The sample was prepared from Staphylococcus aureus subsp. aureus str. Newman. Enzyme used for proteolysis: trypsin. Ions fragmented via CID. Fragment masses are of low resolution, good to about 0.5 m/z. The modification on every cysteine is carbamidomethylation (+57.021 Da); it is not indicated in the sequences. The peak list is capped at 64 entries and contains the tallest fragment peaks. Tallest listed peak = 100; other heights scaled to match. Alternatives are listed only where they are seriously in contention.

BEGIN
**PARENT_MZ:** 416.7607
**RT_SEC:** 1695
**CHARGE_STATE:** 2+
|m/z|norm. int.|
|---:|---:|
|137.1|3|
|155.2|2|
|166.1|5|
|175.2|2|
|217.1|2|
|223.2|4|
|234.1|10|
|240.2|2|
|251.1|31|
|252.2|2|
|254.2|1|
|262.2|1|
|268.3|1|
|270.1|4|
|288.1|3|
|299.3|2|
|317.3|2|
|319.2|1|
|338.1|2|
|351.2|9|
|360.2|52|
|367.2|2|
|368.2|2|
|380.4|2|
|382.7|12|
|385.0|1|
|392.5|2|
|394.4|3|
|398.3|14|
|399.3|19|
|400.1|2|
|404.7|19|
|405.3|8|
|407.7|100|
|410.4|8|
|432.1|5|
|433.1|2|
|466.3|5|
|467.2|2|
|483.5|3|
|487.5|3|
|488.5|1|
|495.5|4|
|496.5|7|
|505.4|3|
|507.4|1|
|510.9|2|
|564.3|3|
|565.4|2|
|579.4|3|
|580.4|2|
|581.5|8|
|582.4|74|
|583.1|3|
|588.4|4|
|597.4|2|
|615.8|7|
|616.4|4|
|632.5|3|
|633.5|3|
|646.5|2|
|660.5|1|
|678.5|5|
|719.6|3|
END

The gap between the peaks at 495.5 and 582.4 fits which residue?
A difference of 86.9 is observed; it matches serine (S), residue mass 87.0.

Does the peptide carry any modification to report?
Yes (a heavy SILAC label on K7).

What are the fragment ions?
- precursor-H2O++, 407.7
- y5, 582.4
- y6++, 360.2
- b2, 251.1
- b2-NH3, 234.1
- y6-H2O++, 351.2
- b6, 678.5
- a2, 223.2
- y4, 495.5
- y6, 719.6
- y5-H2O, 564.3
- y1-H2O, 137.1
- y1, 155.2
- b3, 338.1

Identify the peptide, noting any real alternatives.
IHSINIK[+8.0142] [99%]

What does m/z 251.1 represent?
m/z 251.1 represents b2, namely the first 2 residues (IH), charge 1+.